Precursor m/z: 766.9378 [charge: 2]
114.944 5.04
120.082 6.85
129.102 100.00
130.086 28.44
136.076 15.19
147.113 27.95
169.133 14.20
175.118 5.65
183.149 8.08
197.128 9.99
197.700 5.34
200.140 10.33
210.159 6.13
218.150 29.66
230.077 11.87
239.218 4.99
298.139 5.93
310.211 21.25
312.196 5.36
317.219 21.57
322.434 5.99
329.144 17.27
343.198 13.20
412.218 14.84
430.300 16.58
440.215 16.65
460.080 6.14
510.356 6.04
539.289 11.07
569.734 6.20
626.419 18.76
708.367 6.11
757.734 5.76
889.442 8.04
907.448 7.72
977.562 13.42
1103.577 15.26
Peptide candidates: {"KVDNVYSTPVLVAK": "firm, 99%"}
Bond coverage: 7 of 13
Protein: Uncharacterized protein (BG04_2999, A0A0B6ARA6)
Position in protein: 340-353
Observed mass: 1531.861 Da
Order not fixed by the main ion series: K1-D3, N4-V5, Y6-T8, P9-V10
Assignments:
114.944 5.04 "unknown"
120.082 6.85 "unknown"
129.102 100.00 "y1-H2O+"
130.086 28.44 "y1-NH3+"
136.076 15.19 "Imm-Y"
147.113 27.95 "y1+"
169.133 14.20 "internal PV-CO"
175.118 5.65 "unknown"
183.149 8.08 "unknown"
197.128 9.99 "internal PV"
197.700 5.34 "unknown"
200.140 10.33 "y2-H2O+"
210.159 6.13 "b2-H2O+"
218.150 29.66 "y2+"
230.077 11.87 "internal DN"
239.218 4.99 "unknown"
298.139 5.93 "unknown"
310.211 21.25 "internal PVL"
312.196 5.36 "unknown"
317.219 21.57 "y3+"
322.434 5.99 "unknown"
329.144 17.27 "internal VDN"
343.198 13.20 "b3+"
412.218 14.84 "unknown"
430.300 16.58 "y4+"
440.215 16.65 "b4-NH3+"
460.080 6.14 "unknown"
510.356 6.04 "unknown"
539.289 11.07 "b5-NH3+"
569.734 6.20 "unknown"
626.419 18.76 "y6+"
708.367 6.11 "unknown"
757.734 5.76 "unknown"
889.442 8.04 "b8-H2O+"
907.448 7.72 "b8+"
977.562 13.42 "y9+"
1103.577 15.26 "b10+"

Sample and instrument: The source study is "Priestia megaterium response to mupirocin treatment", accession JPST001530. Source organism: Priestia megaterium NBRC 15308 = ATCC 14581. Sample conditions: strain: NBRC 15308 (ATCC 14581). The protein sample was treated with trypsin for digestion. Measurements were performed with Q Exactive as the instrument.